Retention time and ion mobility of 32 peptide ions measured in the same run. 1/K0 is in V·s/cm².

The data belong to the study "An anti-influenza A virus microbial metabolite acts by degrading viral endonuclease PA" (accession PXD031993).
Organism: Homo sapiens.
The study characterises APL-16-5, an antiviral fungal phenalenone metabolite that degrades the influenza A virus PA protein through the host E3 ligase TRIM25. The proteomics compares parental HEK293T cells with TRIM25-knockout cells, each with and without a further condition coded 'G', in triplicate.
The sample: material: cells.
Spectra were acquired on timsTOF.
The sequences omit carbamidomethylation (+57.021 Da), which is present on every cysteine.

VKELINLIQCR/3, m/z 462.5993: 46.5 min, 1/K0 0.776
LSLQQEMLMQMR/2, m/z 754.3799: 62.4 min, 1/K0 1.032
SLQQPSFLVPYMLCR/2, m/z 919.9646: 79.5 min, 1/K0 1.141
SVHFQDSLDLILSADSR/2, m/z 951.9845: 69.9 min, 1/K0 1.173
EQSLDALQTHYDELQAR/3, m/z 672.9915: 42.1 min, 1/K0 0.892
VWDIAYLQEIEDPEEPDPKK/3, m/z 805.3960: 70.6 min, 1/K0 0.985
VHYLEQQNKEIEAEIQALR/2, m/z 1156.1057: 51.9 min, 1/K0 1.264
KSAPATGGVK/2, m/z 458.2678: 6.2 min, 1/K0 0.830
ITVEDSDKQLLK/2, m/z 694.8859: 26.8 min, 1/K0 1.025
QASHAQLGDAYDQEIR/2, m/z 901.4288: 22.9 min, 1/K0 1.101
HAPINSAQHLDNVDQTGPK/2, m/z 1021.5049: 14.1 min, 1/K0 1.181
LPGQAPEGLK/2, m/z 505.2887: 39.0 min, 1/K0 0.896
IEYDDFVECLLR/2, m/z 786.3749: 81.5 min, 1/K0 1.052
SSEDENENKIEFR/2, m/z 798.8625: 17.4 min, 1/K0 1.042
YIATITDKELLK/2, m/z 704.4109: 39.9 min, 1/K0 1.047
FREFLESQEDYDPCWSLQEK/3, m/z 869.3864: 58.2 min, 1/K0 0.977
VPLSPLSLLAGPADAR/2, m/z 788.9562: 81.2 min, 1/K0 1.072
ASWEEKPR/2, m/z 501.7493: 8.3 min, 1/K0 0.867
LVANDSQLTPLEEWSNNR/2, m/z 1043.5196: 59.8 min, 1/K0 1.186
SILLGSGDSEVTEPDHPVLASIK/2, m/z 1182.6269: 56.8 min, 1/K0 1.309
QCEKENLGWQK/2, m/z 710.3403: 13.3 min, 1/K0 0.990
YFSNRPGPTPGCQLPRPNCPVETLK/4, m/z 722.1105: 37.6 min, 1/K0 0.979
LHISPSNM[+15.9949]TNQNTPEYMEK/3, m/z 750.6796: 25.9 min, 1/K0 0.924
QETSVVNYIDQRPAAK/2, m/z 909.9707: 33.0 min, 1/K0 1.167
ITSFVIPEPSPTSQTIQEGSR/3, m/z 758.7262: 57.9 min, 1/K0 0.915
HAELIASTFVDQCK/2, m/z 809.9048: 39.2 min, 1/K0 1.064
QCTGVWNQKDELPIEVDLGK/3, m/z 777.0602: 61.3 min, 1/K0 0.947
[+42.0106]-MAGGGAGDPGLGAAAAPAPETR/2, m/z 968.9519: 57.4 min, 1/K0 1.145
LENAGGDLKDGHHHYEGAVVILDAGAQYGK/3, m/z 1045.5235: 38.6 min, 1/K0 1.096
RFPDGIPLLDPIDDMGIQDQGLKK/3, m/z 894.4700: 77.9 min, 1/K0 0.994
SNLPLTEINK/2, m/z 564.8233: 36.0 min, 1/K0 0.892
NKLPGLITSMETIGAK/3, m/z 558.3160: 56.7 min, 1/K0 0.898